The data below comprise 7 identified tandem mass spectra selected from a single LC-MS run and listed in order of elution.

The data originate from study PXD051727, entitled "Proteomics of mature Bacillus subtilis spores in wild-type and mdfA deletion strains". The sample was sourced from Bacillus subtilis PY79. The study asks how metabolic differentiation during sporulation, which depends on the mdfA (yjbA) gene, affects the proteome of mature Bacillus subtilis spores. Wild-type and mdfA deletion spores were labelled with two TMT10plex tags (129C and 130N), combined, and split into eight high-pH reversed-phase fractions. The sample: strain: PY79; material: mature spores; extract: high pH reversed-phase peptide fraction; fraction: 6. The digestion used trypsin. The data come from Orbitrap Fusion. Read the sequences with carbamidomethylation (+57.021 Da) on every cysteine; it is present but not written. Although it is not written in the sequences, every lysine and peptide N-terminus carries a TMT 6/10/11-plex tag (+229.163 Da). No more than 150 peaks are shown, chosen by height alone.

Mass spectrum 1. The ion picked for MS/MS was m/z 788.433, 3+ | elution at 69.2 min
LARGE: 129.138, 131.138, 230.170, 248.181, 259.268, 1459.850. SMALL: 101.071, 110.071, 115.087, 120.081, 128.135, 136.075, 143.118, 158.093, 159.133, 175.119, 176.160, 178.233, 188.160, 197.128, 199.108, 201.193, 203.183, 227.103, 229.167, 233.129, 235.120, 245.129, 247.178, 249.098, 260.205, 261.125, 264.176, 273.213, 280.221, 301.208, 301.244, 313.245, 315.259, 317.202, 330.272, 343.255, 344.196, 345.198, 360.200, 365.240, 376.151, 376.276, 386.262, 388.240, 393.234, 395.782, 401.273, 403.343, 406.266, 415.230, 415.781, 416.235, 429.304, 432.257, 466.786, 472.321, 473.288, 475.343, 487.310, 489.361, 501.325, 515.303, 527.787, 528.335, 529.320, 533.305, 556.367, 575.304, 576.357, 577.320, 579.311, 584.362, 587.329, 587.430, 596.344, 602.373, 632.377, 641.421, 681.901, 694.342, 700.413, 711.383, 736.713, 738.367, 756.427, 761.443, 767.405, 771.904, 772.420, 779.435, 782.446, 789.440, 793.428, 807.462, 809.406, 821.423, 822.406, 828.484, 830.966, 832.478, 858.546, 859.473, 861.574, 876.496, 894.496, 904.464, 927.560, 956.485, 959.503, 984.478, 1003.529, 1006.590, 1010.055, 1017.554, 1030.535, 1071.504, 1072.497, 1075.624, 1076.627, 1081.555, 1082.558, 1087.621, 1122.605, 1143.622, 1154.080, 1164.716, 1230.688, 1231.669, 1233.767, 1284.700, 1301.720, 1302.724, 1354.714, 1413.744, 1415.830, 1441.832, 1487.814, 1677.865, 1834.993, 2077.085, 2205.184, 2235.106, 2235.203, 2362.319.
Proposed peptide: N[Deamidated]AIPYDPEKPFVTSGIR (90%)
PTMs: deamidation on N1; Chemical formula: C103[13C]8H173N23[15N]2O31; Bond coverage: 12 of 16; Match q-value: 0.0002
Assigned peaks:
175.119: y1
432.257: y4
533.305: y5
632.377: y6
779.435: y7
876.496: y8
681.901: y10^2+
1459.850: y11
1834.993: y14
345.198: b1
416.235: b2
529.320: b3
904.464: b6
1487.814: b9
1010.055: b14^2+
158.093: y1-NH3
415.230: y4-NH3
859.473: y8-NH3
1441.832: y11-H2O
317.202: a1
388.240: a2
501.325: a3
344.196: internal PFV
376.151: internal PYD
584.362: internal PEK
828.484: internal PEKPF
959.503: internal PYDPEK
120.081: Imm-F
136.075: Imm-Y
230.170: whole tag
128.135: reporter
129.138: reporter
131.138: reporter

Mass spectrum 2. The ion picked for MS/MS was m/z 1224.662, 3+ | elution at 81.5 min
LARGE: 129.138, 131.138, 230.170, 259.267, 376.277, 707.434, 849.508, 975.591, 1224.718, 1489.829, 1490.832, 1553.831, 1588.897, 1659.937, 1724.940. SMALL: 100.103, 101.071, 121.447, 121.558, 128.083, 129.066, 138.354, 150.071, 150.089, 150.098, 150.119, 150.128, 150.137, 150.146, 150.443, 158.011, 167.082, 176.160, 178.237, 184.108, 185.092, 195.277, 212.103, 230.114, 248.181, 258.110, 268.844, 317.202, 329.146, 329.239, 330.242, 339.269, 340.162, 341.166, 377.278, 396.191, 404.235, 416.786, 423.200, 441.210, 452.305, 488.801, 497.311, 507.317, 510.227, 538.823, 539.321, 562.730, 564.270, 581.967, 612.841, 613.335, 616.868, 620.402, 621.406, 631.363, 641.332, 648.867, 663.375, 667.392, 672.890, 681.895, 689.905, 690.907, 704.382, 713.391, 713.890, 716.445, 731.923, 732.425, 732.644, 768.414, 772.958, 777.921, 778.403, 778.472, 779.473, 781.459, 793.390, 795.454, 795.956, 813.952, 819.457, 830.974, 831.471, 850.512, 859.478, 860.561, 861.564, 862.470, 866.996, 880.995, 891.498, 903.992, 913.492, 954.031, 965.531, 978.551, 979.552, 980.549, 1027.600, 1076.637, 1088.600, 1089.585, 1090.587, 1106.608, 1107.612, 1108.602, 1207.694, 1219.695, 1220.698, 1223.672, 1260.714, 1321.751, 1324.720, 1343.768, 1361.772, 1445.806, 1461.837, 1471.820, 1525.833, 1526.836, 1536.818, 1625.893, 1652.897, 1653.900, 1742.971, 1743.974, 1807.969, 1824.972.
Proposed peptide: SSVKDTM[Oxidation]TTQVATVSPNQTIQEAASLMK as its M+2 isotope (95%)
PTMs: oxidation on M7; Chemical formula: C147[13C]12H272N37[15N]3O53S2; Bond coverage: 20 of 27; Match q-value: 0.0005
Assigned peaks:
376.277: y1
507.317: y2
620.402: y3
707.434: y4
778.472: y5
849.508: y6
978.551: y7
1106.608: y8
1219.695: y9
317.202: b1
404.235: b2
860.561: b4
975.591: b5
1076.637: b6
538.823: b6^2+
1324.720: b8
713.391: b9^2+
1553.831: b10
1652.897: b11
862.470: b12^2+
1824.972: b13
1088.600: y8-H2O
1089.585: y8-NH3
1260.714: b8-CH4SO
1361.772: b9-CH4SO
704.382: b9-H2O^2+
1489.829: b10-CH4SO
768.414: b10-H2O^2+
1588.897: b11-CH4SO
1659.937: b12-CH4SO
1807.969: b13-NH3
903.992: b13-H2O^2+
1525.833: a10
167.082: internal SP-H2O
184.108: internal PN-CO
185.092: internal SP
212.103: internal PN
230.114: internal TQ
258.110: internal QE
329.146: internal QEA
340.162: internal PNQ
441.210: internal PNQT
101.071: Imm-Q
230.170: whole tag
129.138: reporter
131.138: reporter
341.166: internal PNQ M+1
377.278: y1 M+1
539.321: b6^2+ M+1
621.406: y3 M+1
713.890: b9^2+ M+1
779.473: y5 M+1
850.512: y6 M+1
861.564: b4 M+1
979.552: y7 M+1
980.549: y7 M+2
1090.587: y8-NH3 M+1
1107.612: y8 M+1
1220.698: y9 M+1
1490.832: b10-CH4SO M+1
1526.836: a10 M+1
1653.900: b11 M+1

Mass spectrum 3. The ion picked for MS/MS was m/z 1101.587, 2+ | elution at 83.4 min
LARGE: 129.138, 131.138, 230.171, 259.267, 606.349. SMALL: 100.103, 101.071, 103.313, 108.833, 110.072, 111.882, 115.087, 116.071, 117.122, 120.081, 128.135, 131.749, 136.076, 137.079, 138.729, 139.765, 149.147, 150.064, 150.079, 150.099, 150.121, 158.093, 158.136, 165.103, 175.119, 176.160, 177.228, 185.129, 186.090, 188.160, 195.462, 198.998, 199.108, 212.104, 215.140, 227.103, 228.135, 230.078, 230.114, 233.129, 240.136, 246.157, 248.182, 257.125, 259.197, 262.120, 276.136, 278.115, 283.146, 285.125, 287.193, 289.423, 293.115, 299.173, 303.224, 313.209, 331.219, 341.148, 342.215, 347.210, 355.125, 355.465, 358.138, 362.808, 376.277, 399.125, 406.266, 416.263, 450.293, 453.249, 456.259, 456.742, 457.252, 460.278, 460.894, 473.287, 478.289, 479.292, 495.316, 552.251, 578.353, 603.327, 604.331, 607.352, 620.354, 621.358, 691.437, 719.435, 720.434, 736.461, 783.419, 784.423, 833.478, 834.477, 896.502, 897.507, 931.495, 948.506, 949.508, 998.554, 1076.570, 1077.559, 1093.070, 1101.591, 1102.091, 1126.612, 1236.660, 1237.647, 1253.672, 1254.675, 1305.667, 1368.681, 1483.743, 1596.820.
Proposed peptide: TFQLNDQQTLYFGGLAR as its M+1 isotope (99%)
PTMs: only the fixed ones; Chemical formula: C97[13C]4H154N25[15N]O29; Bond coverage: 14 of 16; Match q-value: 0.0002
Assigned peaks:
175.119: y1
246.157: y2
416.263: y4
473.287: y5
620.354: y6
783.419: y7
896.502: y8
1253.672: y11
1368.681: y12
331.219: b1
478.289: b2
606.349: b3
719.435: b4
833.478: b5
948.506: b6
1076.570: b7
1305.667: b9
158.093: y1-NH3
342.215: y3-NH3
456.259: y5-NH3
603.327: y6-NH3
1236.660: y11-NH3
460.278: b2-H2O
303.224: a1
450.293: a2
578.353: a3
691.437: a4
185.129: internal LA
212.104: internal QT-H2O
215.140: internal TL
228.135: internal LN
230.078: internal ND
230.114: internal QT
257.125: internal QQ
262.120: internal FGG
276.136: internal FQ
299.173: internal GGLA
358.138: internal NDQ
101.071: Imm-Q
120.081: Imm-F
136.076: Imm-Y
230.171: whole tag
128.135: reporter
129.138: reporter
131.138: reporter
137.079: Imm-Y M+1
479.292: b2 M+1
604.331: y6-NH3 M+1
607.352: b3 M+1
621.358: y6 M+1
720.434: b4 M+1
784.423: y7 M+1
834.477: b5 M+1
897.507: y8 M+1
949.508: b6 M+1
1254.675: y11 M+1

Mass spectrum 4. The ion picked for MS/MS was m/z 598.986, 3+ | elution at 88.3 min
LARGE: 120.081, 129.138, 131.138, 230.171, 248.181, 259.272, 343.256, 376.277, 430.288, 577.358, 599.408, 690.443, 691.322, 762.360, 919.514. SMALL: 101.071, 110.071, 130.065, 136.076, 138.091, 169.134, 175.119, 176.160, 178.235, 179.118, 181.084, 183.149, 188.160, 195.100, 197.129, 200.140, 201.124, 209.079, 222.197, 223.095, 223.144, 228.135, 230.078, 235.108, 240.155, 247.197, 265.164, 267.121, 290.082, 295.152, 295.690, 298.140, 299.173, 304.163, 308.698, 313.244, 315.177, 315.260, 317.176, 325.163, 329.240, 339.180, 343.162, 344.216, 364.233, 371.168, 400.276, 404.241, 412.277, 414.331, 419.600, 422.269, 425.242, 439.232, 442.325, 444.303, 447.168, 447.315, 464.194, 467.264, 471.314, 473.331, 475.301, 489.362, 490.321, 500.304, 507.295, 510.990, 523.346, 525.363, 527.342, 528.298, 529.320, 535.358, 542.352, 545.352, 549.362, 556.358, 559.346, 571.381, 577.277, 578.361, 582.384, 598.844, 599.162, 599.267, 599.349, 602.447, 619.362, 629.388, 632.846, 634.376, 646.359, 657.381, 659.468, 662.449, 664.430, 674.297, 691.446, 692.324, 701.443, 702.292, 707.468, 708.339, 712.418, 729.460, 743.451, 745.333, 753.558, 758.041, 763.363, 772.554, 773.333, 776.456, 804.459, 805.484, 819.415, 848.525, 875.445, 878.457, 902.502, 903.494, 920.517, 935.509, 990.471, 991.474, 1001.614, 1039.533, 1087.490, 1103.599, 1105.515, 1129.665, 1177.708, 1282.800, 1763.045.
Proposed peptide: ISFINDIANICER as its M+1 isotope (99%)
PTMs: only the fixed ones; Chemical formula: C75[13C]4H129N20[15N]O24S; Bond coverage: 12 of 12; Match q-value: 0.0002
Assigned peaks:
175.119: y1
304.163: y2
464.194: y3
577.277: y4
691.322: y5
762.360: y6
875.445: y7
990.471: y8
343.256: b1
430.288: b2
577.358: b3
690.443: b4
919.514: b6
447.168: y3-NH3
674.297: y5-NH3
745.333: y6-NH3
1087.490: y9-NH3
412.277: b2-H2O
559.346: b3-H2O
315.260: a1
549.362: a3
662.449: a4
200.140: internal IN-CO
228.135: internal IN
230.078: internal ND
235.108: internal SF
290.082: internal CE
299.173: internal IAN
343.162: internal IND
120.081: Imm-F
230.171: whole tag
129.138: reporter
131.138: reporter
578.361: b3 M+1
691.446: b4 M+1
692.324: y5 M+1
763.363: y6 M+1
920.517: b6 M+1
991.474: y8 M+1

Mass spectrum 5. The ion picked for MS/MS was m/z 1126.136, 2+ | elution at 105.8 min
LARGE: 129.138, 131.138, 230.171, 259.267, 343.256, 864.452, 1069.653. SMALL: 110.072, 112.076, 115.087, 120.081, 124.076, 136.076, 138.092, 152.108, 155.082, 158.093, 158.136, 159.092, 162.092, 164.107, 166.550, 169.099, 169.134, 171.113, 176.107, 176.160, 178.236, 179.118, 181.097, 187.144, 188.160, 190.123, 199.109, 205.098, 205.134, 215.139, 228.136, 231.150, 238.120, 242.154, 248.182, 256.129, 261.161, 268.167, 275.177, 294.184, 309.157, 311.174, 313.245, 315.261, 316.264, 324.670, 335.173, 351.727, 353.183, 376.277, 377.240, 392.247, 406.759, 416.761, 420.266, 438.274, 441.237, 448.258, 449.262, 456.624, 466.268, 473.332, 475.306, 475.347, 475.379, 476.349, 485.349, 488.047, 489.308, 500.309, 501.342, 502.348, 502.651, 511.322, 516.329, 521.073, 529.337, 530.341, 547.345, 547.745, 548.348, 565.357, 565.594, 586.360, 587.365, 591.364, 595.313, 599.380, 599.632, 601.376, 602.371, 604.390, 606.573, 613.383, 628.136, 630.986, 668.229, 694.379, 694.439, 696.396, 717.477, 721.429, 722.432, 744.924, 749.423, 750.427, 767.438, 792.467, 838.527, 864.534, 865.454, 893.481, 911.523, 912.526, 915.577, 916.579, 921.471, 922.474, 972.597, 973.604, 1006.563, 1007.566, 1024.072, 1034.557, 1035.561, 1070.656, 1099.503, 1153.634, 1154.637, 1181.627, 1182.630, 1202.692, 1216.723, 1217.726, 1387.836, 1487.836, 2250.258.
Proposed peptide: LWGYN[Deamidated]GLFPGPTIEVK as its M+1 isotope (90%)
PTMs: deamidation on N5; Chemical formula: C103[13C]8H166N20[15N]2O27; Bond coverage: 14 of 15
Assigned peaks:
376.277: y1
475.347: y2
604.390: y3
717.477: y4
915.577: y6
972.597: y7
1069.653: y8
1216.723: y9
343.256: b1
529.337: b2
586.360: b3
749.423: b4
864.452: b5
921.471: b6
1034.557: b7
1181.627: b8
511.322: b2-H2O
315.261: a1
501.342: a2
721.429: a4
893.481: a6
1006.563: a7
1153.634: a8
2250.258: precursor
155.082: internal PG
171.113: internal GL
181.097: internal PT-H2O
187.144: internal TI-CO
199.109: internal PT
215.139: internal TI
238.120: internal GPT-H2O
256.129: internal GPT
261.161: internal LF
353.183: internal PGPT
441.237: internal PTIE
466.268: internal PGPTI
595.313: internal PGPTIE
120.081: Imm-F
136.076: Imm-Y
159.092: Imm-W
230.171: whole tag
129.138: reporter
131.138: reporter
316.264: a1 M+1
476.349: y2 M+1
502.348: a2 M+1
530.341: b2 M+1
587.365: b3 M+1
722.432: a4 M+1
750.427: b4 M+1
865.454: b5 M+1
916.579: y6 M+1
922.474: b6 M+1
973.604: y7 M+1
1007.566: a7 M+1
1035.561: b7 M+1
1070.656: y8 M+1
1154.637: a8 M+1
1182.630: b8 M+1
1217.726: y9 M+1

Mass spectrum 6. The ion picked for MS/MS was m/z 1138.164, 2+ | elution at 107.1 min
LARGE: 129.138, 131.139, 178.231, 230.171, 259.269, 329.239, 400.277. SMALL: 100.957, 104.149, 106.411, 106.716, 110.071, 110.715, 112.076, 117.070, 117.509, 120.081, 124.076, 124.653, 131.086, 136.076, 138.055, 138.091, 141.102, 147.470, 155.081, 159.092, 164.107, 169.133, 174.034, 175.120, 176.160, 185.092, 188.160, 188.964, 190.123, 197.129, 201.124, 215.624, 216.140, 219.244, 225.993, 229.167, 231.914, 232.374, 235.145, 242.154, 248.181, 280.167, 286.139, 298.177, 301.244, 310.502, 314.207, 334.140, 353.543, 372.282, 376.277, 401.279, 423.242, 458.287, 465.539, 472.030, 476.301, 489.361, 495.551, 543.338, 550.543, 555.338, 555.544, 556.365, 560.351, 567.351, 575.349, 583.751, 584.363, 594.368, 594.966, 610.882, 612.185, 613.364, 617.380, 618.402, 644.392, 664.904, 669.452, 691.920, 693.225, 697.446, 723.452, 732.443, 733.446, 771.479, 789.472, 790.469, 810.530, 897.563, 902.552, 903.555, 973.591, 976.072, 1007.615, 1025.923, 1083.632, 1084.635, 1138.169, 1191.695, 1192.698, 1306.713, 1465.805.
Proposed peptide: VAPSILSADFAALGNEIK as its M+1 isotope (99%)
PTMs: only the fixed ones; Chemical formula: C98[13C]8H174N22[15N]2O30; Bond coverage: 15 of 17; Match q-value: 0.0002
Assigned peaks:
376.277: y1
489.361: y2
618.402: y3
732.443: y4
789.472: y5
902.552: y6
973.591: y7
1191.695: y9
1306.713: y10
329.239: b1
400.277: b2
584.363: b4
697.446: b5
810.530: b6
897.563: b7
1083.632: b9
301.244: a1
372.282: a2
556.365: a4
669.452: a5
280.167: internal PSI-H2O
298.177: internal PSI
314.207: internal SIL
334.140: internal ADF
120.081: Imm-F
230.171: whole tag
129.138: reporter
131.139: reporter
401.279: b2 M+1
733.446: y4 M+1
790.469: y5 M+1
903.555: y6 M+1
1084.635: b9 M+1
1192.698: y9 M+1

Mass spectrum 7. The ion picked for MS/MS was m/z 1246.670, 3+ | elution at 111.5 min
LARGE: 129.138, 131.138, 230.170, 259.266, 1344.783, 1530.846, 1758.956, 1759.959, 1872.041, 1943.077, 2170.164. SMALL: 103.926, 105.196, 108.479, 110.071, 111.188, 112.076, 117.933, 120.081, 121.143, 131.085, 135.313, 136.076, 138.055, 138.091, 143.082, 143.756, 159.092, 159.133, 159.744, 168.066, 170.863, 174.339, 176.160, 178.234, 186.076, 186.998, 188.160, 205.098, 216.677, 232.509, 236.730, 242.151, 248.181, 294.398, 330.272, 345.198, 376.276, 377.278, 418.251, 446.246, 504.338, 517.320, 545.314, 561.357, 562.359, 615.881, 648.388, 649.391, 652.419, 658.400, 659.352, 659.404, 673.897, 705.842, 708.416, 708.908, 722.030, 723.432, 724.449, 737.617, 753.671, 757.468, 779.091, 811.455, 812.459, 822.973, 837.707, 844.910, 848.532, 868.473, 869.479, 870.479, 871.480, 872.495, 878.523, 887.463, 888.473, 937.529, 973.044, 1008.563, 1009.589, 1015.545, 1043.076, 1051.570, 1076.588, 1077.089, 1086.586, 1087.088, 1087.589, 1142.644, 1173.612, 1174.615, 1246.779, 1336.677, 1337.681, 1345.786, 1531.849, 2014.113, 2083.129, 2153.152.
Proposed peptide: DTVLVDKDADLDLAASSIVYSAFGYSGQK as its M+2 isotope (99%)
PTMs: only the fixed ones; Chemical formula: C159[13C]12H270N35[15N]3O54; Bond coverage: 23 of 28; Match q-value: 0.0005
Assigned peaks:
376.276: y1
504.338: y2
561.357: y3
648.388: y4
811.455: y5
868.473: y6
1015.545: y7
1086.586: y8
1173.612: y9
1336.677: y10
345.198: b1
446.246: b2
545.314: b3
658.400: b4
757.468: b5
872.495: b6
1344.783: b8
708.416: b9^2+
1530.846: b10
1758.956: b12
1872.041: b13
1943.077: b14
2014.113: b15
2083.129: b16-H2O
2170.164: b17-H2O
418.251: a2
517.320: a3
143.082: internal AA
205.098: internal FG
120.081: Imm-F
136.076: Imm-Y
230.170: whole tag
129.138: reporter
131.138: reporter
377.278: y1 M+1
562.359: y3 M+1
649.391: y4 M+1
659.404: b4 M+1
812.459: y5 M+1
869.479: y6 M+1
870.479: y6 M+2
1087.589: y8 M+1
1174.615: y9 M+1
1337.681: y10 M+1
1345.786: b8 M+1
1531.849: b10 M+1
1759.959: b12 M+1